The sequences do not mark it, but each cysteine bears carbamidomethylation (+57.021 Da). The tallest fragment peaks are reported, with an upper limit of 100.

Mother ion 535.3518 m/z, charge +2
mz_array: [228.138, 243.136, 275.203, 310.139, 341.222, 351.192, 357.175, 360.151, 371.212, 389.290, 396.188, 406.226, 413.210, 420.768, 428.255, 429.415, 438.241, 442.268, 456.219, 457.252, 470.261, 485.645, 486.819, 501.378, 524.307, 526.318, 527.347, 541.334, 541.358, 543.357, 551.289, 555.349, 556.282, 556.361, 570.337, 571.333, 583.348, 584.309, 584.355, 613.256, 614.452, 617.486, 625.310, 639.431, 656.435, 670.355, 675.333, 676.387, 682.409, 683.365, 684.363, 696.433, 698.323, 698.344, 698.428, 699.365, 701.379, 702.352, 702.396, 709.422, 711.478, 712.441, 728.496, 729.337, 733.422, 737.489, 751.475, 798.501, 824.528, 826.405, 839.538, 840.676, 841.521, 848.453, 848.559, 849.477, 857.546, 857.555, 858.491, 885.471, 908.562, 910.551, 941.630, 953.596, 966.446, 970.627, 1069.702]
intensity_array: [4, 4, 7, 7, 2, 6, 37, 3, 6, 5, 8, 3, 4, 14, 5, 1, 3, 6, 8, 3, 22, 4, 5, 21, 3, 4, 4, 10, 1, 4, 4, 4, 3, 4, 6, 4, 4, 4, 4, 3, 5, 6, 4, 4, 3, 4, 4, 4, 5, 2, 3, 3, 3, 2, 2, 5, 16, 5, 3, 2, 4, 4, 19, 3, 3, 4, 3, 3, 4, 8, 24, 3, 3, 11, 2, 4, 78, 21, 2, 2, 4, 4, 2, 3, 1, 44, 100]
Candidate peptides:
1. VIENIILKK, probability 70%
2. VIENLILKK, probability 25%
Neutral mass: 1068.689 Da
Peak assignments (top candidate): y2 at 275.203, int. IEN at 357.175, y7-NH3++ at 420.768, b4-H2O at 438.241, int. IENI at 470.261, y4 at 501.378, y5 at 614.452, b6 at 682.409, y6-NH3 at 711.478, y6 at 728.496, y7-H2O at 839.538, y7 at 857.546, y8-NH3 at 953.596, y8 at 970.627

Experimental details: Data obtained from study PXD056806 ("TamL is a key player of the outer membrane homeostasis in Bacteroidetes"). The sample was obtained from Flavobacterium johnsoniae. Recorded for this sample: medium: CYE medium. The digest was prepared with trypsin. Instrument of acquisition: timsTOF Pro.